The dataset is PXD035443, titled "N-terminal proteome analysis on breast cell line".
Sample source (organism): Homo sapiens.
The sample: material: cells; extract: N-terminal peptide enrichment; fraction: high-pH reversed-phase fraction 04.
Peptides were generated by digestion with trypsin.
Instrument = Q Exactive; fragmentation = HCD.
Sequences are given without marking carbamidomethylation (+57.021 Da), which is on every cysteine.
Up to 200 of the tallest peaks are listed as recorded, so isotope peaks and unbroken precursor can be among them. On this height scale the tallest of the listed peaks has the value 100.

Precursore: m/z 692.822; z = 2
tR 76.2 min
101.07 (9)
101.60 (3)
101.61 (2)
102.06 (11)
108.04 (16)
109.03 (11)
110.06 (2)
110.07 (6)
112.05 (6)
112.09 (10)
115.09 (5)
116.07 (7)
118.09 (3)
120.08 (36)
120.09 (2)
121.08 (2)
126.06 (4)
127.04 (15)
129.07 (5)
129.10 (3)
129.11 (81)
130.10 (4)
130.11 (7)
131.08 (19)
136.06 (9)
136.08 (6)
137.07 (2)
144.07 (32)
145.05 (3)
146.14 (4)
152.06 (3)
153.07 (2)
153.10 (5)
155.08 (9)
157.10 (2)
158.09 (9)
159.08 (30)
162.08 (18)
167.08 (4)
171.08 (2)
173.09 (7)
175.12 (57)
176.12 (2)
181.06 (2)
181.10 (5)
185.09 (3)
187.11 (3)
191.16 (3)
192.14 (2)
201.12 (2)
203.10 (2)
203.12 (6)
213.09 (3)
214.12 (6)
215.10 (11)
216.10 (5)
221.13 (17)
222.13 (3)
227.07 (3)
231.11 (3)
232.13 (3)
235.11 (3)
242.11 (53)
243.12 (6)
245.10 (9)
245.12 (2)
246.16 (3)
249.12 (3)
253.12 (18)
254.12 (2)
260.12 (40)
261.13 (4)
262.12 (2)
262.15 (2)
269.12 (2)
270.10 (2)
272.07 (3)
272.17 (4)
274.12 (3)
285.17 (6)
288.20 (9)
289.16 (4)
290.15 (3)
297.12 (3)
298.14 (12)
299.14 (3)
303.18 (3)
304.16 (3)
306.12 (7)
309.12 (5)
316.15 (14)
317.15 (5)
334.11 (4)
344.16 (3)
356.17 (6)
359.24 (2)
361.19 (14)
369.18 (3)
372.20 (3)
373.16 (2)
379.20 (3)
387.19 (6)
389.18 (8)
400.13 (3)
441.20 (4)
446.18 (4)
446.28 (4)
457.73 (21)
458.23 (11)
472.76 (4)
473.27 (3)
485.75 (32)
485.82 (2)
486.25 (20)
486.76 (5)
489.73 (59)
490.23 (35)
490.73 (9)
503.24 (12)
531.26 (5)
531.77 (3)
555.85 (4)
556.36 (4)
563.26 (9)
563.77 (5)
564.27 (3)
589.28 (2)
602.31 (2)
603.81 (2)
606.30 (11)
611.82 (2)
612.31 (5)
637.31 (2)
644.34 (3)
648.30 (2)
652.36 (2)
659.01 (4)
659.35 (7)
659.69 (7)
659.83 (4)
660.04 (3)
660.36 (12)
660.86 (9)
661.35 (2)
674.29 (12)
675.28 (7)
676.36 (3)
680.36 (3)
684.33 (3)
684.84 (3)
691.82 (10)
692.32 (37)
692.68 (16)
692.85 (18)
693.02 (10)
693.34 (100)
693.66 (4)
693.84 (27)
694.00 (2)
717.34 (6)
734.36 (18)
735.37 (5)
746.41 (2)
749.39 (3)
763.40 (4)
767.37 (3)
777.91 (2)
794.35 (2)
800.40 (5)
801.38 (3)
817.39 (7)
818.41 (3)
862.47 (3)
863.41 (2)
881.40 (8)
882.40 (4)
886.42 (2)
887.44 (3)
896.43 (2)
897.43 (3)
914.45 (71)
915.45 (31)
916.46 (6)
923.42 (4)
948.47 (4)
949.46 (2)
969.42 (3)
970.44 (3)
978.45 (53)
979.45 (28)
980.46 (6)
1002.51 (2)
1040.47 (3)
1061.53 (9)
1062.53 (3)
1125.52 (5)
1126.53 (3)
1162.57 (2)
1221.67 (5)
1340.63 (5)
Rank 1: SATFPM[Oxidation]QCSALR (confidence 99%)
Monoisotopic mass: 1383.6275 Da
Explained intensity: 40%
Cleavages seen: 10 of 11
Observed mass: 1383.629 Da
Stretches of unproven order: S1-A2
Ions assigned:
y8-CH4SO: 914.45
y8++: 489.73
y1: 175.12
b3-H2O: 242.11
y8: 978.45
b3: 260.12
imm. F: 120.08
y8++ isotope: 490.23
y8-CH4SO isotope: 915.45
b2: 159.08
y8 isotope: 979.45
y8-CH4SO++: 457.73
a2: 131.08
y6: 734.36
y5: 606.30
y8-CH4SO++ isotope: 458.23
imm. R-NH3: 112.09
imm. Q: 101.07
y8++ 2nd isotope: 490.73
y1-NH3: 158.09
y9++: 563.26
y2: 288.20
b4-H2O: 389.18
y7: 881.40
b3-H2O isotope: 243.12
y8-CH4SO 2nd isotope: 916.46
y6-NH3: 717.34
y9-CH4SO++: 531.26
y6 isotope: 735.37
y9: 1125.52
b3 isotope: 261.13
y4: 446.28
y7 isotope: 882.40
y7++: 441.20
a3: 232.13
y9-CH4SO++ isotope: 531.77
y9 isotope: 1126.53
imm. F isotope: 121.08
y1 isotope: 176.12
internal PM[Oxidation]Q: 373.16
y10-CH4SO: 1162.57
y5-NH3: 589.28
y3: 359.24